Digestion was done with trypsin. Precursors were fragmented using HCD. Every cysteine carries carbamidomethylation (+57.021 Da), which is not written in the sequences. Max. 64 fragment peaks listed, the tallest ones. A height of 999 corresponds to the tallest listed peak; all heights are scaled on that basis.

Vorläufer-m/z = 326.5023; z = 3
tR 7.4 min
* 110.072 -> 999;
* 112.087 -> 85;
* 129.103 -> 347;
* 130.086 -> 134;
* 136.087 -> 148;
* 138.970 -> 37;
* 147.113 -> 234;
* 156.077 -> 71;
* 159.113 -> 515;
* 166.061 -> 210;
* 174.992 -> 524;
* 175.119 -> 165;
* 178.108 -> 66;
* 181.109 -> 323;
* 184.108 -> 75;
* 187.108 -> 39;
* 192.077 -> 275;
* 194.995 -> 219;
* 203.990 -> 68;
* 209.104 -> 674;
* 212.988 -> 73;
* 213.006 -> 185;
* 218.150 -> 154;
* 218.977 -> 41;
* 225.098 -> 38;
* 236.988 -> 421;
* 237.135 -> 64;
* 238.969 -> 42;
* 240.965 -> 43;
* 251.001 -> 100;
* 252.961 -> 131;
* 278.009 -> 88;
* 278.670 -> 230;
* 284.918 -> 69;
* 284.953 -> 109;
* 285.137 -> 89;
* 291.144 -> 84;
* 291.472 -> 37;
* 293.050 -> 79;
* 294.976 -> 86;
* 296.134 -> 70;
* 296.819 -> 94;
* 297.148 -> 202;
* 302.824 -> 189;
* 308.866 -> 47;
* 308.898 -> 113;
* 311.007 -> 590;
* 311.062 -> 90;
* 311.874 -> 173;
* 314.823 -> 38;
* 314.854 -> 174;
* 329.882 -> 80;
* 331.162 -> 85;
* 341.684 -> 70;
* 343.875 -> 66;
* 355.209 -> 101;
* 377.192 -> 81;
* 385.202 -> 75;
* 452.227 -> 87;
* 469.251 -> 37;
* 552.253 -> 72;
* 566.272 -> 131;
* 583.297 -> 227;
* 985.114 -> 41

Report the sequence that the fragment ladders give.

The precursor's neutral mass is 976.485 Da, given m/z 326.5023 and charge 3+.

Reading the y ions from the C-terminus, with water plus a proton (19.018) as the start:
y1 147.113: +128.095 = K
y2 218.150: +71.037 = A
y3 355.209: +137.059 = H
y4 469.251: +114.042 = N
y5 583.297: +114.046 = N
Remainder from the last y ion to MH+: 394.20 = an open gap

The b series is read from the N-terminus and starts from a proton (1.007):
b2 209.104: +208.097 = a mass that would fit A + H
b3 296.134: +87.030 = S

From b 296.134, y 583.297 and the neutral mass: 99.07 = V

The steps fix (208.097 Da)SVNNHAK, where a mass stands for residues that they leave open.

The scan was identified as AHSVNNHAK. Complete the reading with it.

- AH: calculated 208.096, observed 208.097
Calculated mass 976.484 Da; observed 976.485 Da.

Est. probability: 0.99
What each peak is:
ion	m/z
y1	147.113
y2	218.150
y3	355.209
y3++	178.108
y4	469.251
y5	583.297
y6++	341.684
y7++	385.202
y8+++	302.824
b2	209.104
b3	296.134
y1-H2O	129.103
y1-NH3	130.086
y4-NH3	452.227
y5-NH3	566.272
b4-H2O	377.192
a2	181.109
immonium H	110.072